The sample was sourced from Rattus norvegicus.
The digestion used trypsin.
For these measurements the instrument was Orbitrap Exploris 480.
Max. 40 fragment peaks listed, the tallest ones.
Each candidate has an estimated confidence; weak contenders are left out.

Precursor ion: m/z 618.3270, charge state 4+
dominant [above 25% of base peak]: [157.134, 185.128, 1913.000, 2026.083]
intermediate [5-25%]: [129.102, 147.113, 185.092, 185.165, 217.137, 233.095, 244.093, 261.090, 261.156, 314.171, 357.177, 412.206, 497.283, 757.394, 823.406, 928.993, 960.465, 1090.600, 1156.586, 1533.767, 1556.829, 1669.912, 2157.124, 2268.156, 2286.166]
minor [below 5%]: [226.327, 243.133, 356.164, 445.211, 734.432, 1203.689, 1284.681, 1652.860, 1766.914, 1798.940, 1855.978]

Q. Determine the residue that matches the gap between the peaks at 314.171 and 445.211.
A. Gap of 131.040 observed, consistent with residue mass 131.040 for methionine (M).

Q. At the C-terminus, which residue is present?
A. Lysine, i.e. K.

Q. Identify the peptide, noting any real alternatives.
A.
1. AIEMLGGELGSKKPVHPNDHVNK [99%]

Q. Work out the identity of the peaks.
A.
mz,ion
129.10,y1-H2O+
147.11,y1+
157.13,a2+
185.13,b2+
233.10,internal EM-CO
243.13,internal IE
244.09,internal GGE
261.09,internal EM
261.16,y2+
314.17,b3+
357.18,internal LGGE
412.21,y7++
445.21,b4+
497.28,y4+
823.41,y7+
960.47,y8+
1156.59,y10+
1284.68,y11+
1556.83,y14+
1669.91,y15+
1798.94,y16+
1855.98,y17+
1913.00,y18+
2026.08,y19+
2157.12,y20+
2268.16,y21-H2O+
2286.17,y21+

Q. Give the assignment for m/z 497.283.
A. Ion y4+ is the peak at m/z 497.283: the last 4 residues (HVNK), charge 1+.